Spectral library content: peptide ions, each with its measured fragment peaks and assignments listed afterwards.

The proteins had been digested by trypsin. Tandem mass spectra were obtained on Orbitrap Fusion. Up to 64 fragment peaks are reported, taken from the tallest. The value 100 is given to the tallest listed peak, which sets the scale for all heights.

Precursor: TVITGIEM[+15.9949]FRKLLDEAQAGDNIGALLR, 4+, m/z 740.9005
    529.346  100 <y5+>
    173.128  62 <a2+>
    928.514  36 <y9+>
    201.123  26 <b2+>
    1107.073  22
    864.474  18
    999.554  18 <y10+>
    828.453  15
    1007.016  12
    863.971  12
    950.487  11
    756.470  10 <y7+>
    885.485  9
    642.428  9 <y6+>
    1050.050  9
    871.496  8 <y8+>
    879.814  7
    1058.583  6
    964.529  6
    855.469  6
    472.324  6 <y4+>
    911.489  6 <y9-NH3+>
    1098.563  6
    982.526  6 <y10-NH3+>
    764.422  5
    173.452  5
    401.287  5 <y3+>
    858.469  5
    808.437  5 <b14-H2O++>
    175.119  5 <y1+>
    892.984  5
    772.926  5
    892.469  4
    779.420  4
    842.462  4
    874.468  4
    1063.555  4
    807.430  4
    964.031  4
    908.480  4 <b16-H2O++>
    707.886  4
    999.010  4
    949.999  3
    984.511  3
    314.207  3 <b3+>
    288.202  3 <y2+>
    771.913  3
    886.978  3
    519.951  3
    745.386  3
    819.948  3
    776.420  3
    941.488  3
    1041.044  3
    874.147  3
    780.412  3
    847.790  3
    555.310  3 <y11-H2O++>
    890.477  3 <y17-NH3++>
    819.449  3
    829.970  2
    814.448  2
    836.442  2
    1127.603  2 <y11+>
Posterior probability: 99%